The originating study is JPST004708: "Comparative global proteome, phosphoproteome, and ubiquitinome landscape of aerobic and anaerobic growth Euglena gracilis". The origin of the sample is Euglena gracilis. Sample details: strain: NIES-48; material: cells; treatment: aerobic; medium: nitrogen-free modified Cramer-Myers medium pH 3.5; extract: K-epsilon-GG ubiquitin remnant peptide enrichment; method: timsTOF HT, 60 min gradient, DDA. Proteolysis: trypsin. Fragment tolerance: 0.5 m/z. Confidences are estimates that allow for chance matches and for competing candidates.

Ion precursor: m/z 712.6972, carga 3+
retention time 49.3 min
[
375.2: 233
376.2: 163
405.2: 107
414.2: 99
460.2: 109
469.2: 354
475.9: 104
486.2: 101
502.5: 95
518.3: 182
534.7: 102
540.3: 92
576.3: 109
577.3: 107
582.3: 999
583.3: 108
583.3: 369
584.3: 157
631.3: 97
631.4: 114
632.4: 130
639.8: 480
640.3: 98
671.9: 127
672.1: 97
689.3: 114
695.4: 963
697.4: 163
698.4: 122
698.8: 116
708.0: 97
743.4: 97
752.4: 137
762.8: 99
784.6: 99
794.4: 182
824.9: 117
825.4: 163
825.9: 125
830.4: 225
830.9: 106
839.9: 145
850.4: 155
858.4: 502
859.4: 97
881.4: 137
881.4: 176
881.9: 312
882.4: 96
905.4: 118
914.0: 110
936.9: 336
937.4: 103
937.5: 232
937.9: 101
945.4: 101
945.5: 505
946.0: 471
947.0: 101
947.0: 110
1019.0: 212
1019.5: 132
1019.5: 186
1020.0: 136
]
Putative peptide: VFQIYHFTNQYLLFM[Oxidation]R (99%)
Modifications: oxidation on M15; Formula: C103H146N24O24S; Monoisotopic mass: 2135.0663 Da; Bond coverage: 9 of 15; Precursor neutral mass: 2135.070 Da; Residues the ladder does not order: H6-Q10, F14-R16
What each peak is:
| m/z | ion |
|---|---|
| 582.3 | y4 |
| 695.4 | y5 |
| 945.5 | y14++ |
| 858.4 | y6 |
| 639.8 | b10++ |
| 469.2 | y3 |
| 881.9 | y13++ |
| 375.2 | b3 |
| 1019.0 | y15++ |
| 824.9 | y12++ |
| 583.3 | y4 M+1 |
| 743.4 | y11++ |
| 859.4 | y6 M+1 |